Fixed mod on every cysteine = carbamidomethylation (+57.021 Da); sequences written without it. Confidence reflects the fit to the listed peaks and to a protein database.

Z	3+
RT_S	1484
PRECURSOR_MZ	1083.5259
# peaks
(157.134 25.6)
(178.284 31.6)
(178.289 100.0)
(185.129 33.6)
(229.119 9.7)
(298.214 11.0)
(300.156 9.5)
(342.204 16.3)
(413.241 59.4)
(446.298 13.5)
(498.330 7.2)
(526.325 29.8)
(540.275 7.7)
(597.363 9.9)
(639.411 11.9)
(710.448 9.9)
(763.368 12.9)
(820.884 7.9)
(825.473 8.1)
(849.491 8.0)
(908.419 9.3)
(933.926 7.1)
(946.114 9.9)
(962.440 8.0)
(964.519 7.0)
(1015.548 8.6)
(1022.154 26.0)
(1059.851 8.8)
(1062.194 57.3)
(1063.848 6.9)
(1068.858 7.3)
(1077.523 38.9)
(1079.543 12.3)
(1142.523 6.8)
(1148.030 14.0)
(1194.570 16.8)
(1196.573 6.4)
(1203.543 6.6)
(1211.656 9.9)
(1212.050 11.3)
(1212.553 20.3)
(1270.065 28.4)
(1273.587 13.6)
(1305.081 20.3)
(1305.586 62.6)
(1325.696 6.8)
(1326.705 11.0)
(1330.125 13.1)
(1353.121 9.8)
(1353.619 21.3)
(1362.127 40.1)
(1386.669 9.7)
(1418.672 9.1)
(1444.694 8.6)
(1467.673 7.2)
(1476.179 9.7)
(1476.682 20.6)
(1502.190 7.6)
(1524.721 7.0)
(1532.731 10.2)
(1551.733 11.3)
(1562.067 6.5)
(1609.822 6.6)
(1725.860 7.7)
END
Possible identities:
1. ALLDILADEKENGPEDTTQ(deam)DDDM(ox)KQSIVK (confidence 0.80)
2. ALLDILADEKEN(deam)GPEDTTQDDDM(ox)KQSIVK (confidence 0.10)
Localization is not certain.
Precursor neutral mass: 3247.556 Da
Ion assignments, assuming the first:
m/z 157.134: a2
m/z 185.129: b2
m/z 229.119: int(LD)
m/z 298.214: b3
m/z 300.156: int(LAD)
m/z 342.204: int(LLD)
m/z 413.241: b4
m/z 446.298: y4
m/z 498.330: a5
m/z 526.325: b5
m/z 540.275: y9 2+
m/z 639.411: b6
m/z 710.448: b7
m/z 763.368: y13 2+
m/z 820.884: y14 2+
m/z 825.473: b8
m/z 849.491: y7
m/z 933.926: y16 2+
m/z 962.440: y17 2+
m/z 964.519: y8
m/z 1015.548: y9-CH4SO
m/z 1022.154: y27 3+
m/z 1059.851: y28 3+
m/z 1062.194: p-CH4SO 3+
m/z 1077.523: p-H2O 3+
m/z 1079.543: y9
m/z 1148.030: y20 2+
m/z 1194.570: y10
m/z 1203.543: y21-H2O 2+
m/z 1211.656: b11
m/z 1212.553: y21 2+
m/z 1270.065: y22 2+
m/z 1273.587: y23-CH4SO 2+
m/z 1305.586: y23 2+
m/z 1325.696: b12
m/z 1330.125: y24-CH4SO 2+
m/z 1353.121: y24-H2O 2+
m/z 1353.619: y24-NH3 2+
m/z 1362.127: y24 2+
m/z 1386.669: y25-CH4SO 2+
m/z 1418.672: y25 2+
m/z 1467.673: y26-NH3 2+
m/z 1476.179: y26 2+
m/z 1476.682: y26 2+ M+1
m/z 1502.190: b27 2+
m/z 1532.731: y27 2+
m/z 1551.733: b28 2+

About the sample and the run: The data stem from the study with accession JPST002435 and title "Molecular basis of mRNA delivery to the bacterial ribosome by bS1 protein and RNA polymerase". Species: Escherichia coli. The digesting enzyme was trypsin. Setup: Orbitrap Fusion Lumos, HCD.